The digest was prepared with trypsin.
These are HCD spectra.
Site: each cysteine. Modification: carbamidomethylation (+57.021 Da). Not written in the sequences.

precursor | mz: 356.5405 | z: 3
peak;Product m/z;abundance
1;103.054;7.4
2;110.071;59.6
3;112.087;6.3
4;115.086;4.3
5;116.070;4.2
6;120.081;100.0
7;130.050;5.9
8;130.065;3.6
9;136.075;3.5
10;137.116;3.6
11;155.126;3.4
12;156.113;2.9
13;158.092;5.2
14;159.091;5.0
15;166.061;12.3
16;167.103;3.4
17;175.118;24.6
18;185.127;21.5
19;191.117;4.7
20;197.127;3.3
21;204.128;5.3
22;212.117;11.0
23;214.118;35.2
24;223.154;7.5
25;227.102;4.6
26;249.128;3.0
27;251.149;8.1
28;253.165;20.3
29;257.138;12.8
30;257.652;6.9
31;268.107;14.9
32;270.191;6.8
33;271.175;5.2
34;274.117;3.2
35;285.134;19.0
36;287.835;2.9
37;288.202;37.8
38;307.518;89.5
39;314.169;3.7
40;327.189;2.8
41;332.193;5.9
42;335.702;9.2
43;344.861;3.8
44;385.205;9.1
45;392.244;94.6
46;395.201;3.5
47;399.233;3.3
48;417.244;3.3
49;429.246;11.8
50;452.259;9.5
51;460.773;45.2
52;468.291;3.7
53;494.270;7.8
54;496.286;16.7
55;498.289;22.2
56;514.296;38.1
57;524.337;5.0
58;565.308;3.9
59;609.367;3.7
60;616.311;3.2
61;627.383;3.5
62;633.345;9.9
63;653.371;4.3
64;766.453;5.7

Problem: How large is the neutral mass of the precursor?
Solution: Multiplying (m/z − 1.00728) by 3 gives a neutral mass of 1066.600 Da.

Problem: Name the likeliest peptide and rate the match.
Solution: FHLRPELR (99%)

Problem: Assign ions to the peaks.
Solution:
- 175.118: y1
- 288.202: y2
- 417.244: y3
- 514.296: y4
- 257.652: y4++
- 335.702: y5++
- 392.244: y6++
- 460.773: y7++
- 307.518: y7+++
- 285.134: b2
- 158.092: y1-NH3
- 270.191: y2-H2O
- 271.175: y2-NH3
- 399.233: y3-H2O
- 496.286: y4-H2O
- 653.371: y5-NH3
- 327.189: y5-NH3++
- 766.453: y6-NH3
- 452.259: y7-NH3++
- 257.138: a2
- 223.154: internal HL-CO
- 227.102: internal PE
- 251.149: internal HL
- 110.071: imm. H
- 112.087: imm. R-NH3
- 120.081: imm. F